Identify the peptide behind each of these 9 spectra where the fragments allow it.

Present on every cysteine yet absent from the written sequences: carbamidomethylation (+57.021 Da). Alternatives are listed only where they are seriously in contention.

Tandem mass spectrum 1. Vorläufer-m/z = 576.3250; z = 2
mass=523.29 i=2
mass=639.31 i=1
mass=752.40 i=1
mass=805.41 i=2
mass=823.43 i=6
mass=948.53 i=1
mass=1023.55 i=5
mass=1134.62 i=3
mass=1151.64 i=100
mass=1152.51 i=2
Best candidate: KK(lac)ALTSFER 35%
Peak annotations: 639.31 y5; 752.40 y6; 805.41 y7-H2O; 823.43 y7; 1023.55 y8; 1151.64 prec

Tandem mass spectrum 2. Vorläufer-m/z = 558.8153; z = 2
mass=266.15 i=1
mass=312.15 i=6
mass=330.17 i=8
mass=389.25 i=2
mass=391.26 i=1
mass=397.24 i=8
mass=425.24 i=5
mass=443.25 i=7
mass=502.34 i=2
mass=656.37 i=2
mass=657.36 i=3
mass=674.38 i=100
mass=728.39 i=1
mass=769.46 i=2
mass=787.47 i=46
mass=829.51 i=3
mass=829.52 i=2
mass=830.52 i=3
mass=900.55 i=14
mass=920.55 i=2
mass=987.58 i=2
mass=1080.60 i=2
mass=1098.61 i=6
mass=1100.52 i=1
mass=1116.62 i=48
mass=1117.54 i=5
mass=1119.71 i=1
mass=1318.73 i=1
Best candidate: ESILDGLK(hib)R 60% / ESLIDGIK(hib)R 30%
Mass alone cannot separate the I and L versions.
Peak annotations, taking the likeliest candidate: 312.15 b3-H2O; 330.17 b3; 389.25 y2; 425.24 b4-H2O; 443.25 b4; 502.34 y3; 656.37 y5-H2O; 657.36 y5-NH3; 674.38 y5; 728.39 b7; 769.46 y6-H2O; 787.47 y6; 900.55 y7; 987.58 y8; 1116.62 prec

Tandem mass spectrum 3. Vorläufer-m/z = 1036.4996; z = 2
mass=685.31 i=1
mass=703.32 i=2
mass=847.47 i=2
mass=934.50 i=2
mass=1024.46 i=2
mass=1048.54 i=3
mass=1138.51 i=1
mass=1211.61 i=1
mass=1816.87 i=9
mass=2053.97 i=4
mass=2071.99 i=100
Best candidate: TGNITSEGTYNSPFK(hib)DVR 35%
Peak annotations: 685.31 b7-H2O; 703.32 b7; 847.47 y6; 934.50 y7; 1024.46 b10; 1048.54 y8; 1138.51 b11; 1211.61 y9; 2071.99 prec

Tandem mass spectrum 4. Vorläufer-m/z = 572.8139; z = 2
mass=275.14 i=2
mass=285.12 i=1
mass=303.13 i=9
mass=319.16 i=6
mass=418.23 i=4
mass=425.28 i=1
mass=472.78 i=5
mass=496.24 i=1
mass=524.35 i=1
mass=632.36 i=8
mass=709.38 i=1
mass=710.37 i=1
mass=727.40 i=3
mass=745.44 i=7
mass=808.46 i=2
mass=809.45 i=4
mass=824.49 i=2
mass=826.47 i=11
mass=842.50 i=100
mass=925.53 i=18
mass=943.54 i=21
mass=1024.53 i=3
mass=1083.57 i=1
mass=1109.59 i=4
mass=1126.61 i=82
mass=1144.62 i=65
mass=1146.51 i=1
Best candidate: SNTPIK(hib)VDGK 90%
PTMs: hydroxyisobutyrylation on K6
Chemical formula: C49H85N13O18
Calculated monoisotopic mass: 1143.6136 Da
Intensity explained: 74%
Peak annotations: 275.14 a3; 285.12 b3-H2O; 303.13 b3; 319.16 y3; 418.23 y4; 425.28 internal PIK(hib); 496.24 b5-NH3; 524.35 internal PIK(hib)V; 632.36 y5; 709.38 b6-H2O; 710.37 b6-NH3; 727.40 b6; 745.44 y6; 808.46 b7-H2O; 809.45 b7-NH3; 824.49 y7-H2O; 826.47 b7; 842.50 y7; 925.53 y8-H2O; 943.54 y8; 1144.62 prec

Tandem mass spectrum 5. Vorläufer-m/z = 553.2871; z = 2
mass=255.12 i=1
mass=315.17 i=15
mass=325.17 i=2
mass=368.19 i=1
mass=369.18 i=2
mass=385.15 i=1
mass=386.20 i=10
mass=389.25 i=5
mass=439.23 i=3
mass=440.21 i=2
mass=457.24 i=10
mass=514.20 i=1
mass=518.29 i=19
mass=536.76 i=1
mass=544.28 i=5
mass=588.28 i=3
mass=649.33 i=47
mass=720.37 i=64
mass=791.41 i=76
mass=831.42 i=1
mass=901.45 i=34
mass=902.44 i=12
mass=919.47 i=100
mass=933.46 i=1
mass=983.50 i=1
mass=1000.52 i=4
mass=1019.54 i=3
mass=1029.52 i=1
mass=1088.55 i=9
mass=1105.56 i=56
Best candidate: SVQAAMEK(hib)R 90%
PTMs: hydroxyisobutyrylation on K8
Chemical formula: C45H80N14O16S
Calculated monoisotopic mass: 1104.5597 Da
Intensity explained: 95%
Peak annotations: 315.17 b3; 325.17 y4^2; 368.19 b4-H2O; 386.20 b4; 389.25 y2; 439.23 b5-H2O; 440.21 b5-NH3; 457.24 b5; 518.29 y3; 544.28 prec-H2O^2; 588.28 b6; 649.33 y4; 720.37 y5; 791.41 y6; 901.45 y7-H2O; 902.44 y7-NH3; 919.47 y7; 1000.52 y8-H2O; 1105.56 prec

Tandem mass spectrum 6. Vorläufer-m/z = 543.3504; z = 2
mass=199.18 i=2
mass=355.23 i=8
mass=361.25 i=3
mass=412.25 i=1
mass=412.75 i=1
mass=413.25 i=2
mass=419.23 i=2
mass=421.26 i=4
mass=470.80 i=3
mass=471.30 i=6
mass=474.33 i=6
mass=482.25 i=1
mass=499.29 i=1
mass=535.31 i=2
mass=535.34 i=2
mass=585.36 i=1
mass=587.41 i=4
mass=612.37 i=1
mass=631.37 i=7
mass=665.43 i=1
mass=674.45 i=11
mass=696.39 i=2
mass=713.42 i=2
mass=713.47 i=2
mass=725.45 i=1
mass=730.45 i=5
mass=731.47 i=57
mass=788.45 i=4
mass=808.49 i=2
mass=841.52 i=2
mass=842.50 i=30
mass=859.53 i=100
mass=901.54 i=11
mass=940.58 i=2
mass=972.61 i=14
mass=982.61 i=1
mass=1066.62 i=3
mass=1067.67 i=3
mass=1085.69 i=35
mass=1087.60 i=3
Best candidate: LIQGSILK(hib)K 85%
PTMs: hydroxyisobutyrylation on K8
Chemical formula: C50H92N12O14
Calculated monoisotopic mass: 1084.6856 Da
Intensity explained: 82%
Peak annotations: 199.18 a2; 355.23 b3; 361.25 y2; 412.25 b4; 421.26 y7-H2O^2; 471.30 a5; 474.33 y3; 499.29 b5; 587.41 y4; 612.37 b6; 674.45 y5; 725.45 b7; 731.47 y6; 841.52 y7-H2O; 842.50 y7-NH3; 859.53 y7; 972.61 y8; 1085.69 prec

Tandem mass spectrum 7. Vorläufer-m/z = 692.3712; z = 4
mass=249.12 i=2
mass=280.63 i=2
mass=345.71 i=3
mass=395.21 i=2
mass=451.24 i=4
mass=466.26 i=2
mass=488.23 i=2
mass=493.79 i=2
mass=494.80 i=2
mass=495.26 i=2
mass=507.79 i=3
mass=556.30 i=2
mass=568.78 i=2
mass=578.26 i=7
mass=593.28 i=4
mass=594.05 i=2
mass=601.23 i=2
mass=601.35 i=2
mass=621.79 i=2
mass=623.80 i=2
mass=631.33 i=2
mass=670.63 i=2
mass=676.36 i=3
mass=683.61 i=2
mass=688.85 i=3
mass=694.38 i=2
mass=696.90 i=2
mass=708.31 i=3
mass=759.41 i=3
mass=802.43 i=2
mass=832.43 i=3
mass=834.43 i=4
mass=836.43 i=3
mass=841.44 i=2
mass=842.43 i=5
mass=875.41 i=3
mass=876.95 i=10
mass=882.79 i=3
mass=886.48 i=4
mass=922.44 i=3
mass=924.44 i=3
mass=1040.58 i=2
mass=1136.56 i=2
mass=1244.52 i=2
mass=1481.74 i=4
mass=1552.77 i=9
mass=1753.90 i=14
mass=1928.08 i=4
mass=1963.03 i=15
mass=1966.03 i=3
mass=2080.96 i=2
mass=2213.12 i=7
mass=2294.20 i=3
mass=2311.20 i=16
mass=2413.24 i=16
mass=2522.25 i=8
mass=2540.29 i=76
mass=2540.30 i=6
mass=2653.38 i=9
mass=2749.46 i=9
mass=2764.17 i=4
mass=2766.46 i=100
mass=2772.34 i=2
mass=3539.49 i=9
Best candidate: LLQTPHNPISLAMTLK(hib)TIDGHHDK 90%
PTMs: hydroxyisobutyrylation on K16
Chemical formula: C122H200N34O37S
Calculated monoisotopic mass: 2765.4534 Da
Intensity explained: 64%
Peak annotations: 345.71 b6^2; 451.24 b8^2; 507.79 b9^2; 568.78 y9^2; 593.28 y5; 708.31 y6; 759.41 b14^2; 876.95 y15^2; 922.44 y8; 1136.56 y9; 1481.74 y12; 1552.77 y13; 1928.08 b17-H2O; 1963.03 y17; 2294.20 y20-NH3; 2311.20 y20; 2522.25 y22-H2O; 2540.29 y22; 2653.38 y23; 2766.46 prec

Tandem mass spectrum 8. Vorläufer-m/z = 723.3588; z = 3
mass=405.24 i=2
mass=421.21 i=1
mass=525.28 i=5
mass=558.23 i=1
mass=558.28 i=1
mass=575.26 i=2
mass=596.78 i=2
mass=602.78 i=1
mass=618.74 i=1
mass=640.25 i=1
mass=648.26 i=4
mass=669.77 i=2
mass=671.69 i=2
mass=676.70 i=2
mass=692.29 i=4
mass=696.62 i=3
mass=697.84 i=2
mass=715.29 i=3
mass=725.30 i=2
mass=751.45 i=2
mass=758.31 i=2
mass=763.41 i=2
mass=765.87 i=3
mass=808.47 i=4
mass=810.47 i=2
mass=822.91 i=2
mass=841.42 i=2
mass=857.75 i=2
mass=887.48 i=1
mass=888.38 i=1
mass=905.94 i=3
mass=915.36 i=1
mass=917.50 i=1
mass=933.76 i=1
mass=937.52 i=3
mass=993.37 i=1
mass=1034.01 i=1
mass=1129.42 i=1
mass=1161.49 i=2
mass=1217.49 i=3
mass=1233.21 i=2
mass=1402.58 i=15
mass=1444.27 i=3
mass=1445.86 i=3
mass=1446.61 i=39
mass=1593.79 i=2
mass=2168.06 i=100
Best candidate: TGK(lac)ESAKPCEAEGILPSHGK 35%
Peak annotations: 525.28 y5; 575.26 b5; 697.84 y13^2; 751.45 y7; 765.87 b14^2; 808.47 y8; 905.94 b17-NH3^2; 937.52 y9; 1034.01 y19^2; 1593.79 y15; 2168.06 prec

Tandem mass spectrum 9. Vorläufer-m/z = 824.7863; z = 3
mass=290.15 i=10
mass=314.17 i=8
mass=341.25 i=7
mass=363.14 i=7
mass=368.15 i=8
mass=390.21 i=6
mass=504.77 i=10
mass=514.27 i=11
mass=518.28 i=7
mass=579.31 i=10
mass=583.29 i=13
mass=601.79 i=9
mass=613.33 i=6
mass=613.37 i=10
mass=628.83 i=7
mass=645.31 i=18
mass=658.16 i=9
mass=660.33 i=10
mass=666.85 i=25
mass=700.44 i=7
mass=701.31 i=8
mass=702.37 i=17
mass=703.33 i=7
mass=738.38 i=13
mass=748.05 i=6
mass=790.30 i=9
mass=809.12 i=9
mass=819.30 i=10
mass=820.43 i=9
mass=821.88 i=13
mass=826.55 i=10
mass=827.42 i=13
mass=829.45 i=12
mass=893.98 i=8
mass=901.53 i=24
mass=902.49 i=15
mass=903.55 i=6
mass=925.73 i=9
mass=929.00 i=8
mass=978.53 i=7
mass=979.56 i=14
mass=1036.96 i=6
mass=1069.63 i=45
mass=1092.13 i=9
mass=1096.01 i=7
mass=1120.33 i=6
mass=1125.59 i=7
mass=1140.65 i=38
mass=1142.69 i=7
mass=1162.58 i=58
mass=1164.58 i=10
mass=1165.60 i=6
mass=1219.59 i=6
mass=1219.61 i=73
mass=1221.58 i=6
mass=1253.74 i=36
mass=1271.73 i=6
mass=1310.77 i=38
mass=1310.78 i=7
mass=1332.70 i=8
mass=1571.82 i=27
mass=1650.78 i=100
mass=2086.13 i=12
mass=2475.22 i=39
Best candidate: KVISTTK(lac)APAAIGPYSQAVQVDR 35%
Peak annotations: 290.15 y2; 341.25 b3; 601.79 y11-NH3^2; 666.85 y12^2; 702.37 y13^2; 829.45 b16^2; 901.53 b8; 929.00 b18^2; 978.53 b19^2; 1069.63 b10; 1140.65 b11; 1162.58 y10; 1219.61 y11; 1253.74 b12; 1310.77 b13; 1332.70 y12; 1571.82 y15

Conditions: The sample was obtained from Mus musculus. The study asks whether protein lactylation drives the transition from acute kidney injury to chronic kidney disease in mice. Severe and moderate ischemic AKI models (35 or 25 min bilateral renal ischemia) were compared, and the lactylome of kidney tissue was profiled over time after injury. The digesting enzyme was trypsin. Data acquired on timsTOF Pro. The software merged each recognised isotope cluster into one peak at charge 1.